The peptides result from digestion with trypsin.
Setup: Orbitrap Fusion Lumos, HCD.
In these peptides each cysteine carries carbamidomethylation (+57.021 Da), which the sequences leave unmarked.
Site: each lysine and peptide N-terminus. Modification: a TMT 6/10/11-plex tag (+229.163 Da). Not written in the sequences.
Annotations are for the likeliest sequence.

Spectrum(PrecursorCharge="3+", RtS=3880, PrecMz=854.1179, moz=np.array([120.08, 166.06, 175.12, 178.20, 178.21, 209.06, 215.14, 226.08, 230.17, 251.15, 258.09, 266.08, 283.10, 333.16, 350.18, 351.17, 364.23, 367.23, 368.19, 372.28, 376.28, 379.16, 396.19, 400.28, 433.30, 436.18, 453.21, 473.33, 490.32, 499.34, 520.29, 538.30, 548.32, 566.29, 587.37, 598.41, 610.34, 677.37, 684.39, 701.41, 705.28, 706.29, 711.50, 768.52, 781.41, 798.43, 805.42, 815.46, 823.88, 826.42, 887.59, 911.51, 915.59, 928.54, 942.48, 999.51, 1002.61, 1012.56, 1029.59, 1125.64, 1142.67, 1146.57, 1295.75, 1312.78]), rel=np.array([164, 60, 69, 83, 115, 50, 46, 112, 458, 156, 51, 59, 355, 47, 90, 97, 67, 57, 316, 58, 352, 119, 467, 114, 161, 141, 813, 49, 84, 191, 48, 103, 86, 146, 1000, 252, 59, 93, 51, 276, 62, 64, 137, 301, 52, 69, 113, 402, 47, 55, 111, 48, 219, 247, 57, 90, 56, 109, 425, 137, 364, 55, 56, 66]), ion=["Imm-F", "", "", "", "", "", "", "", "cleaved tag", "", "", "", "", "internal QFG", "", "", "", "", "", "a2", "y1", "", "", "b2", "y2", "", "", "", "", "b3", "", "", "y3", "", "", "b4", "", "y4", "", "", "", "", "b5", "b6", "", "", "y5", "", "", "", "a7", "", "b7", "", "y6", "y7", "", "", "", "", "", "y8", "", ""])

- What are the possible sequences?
  * GLVVLGFPCNQFGHQEN[Deamidated]GK [99%]

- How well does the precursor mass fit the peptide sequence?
  The calculated m/z equals 854.1176; accordingly, the error equals +0.4 ppm.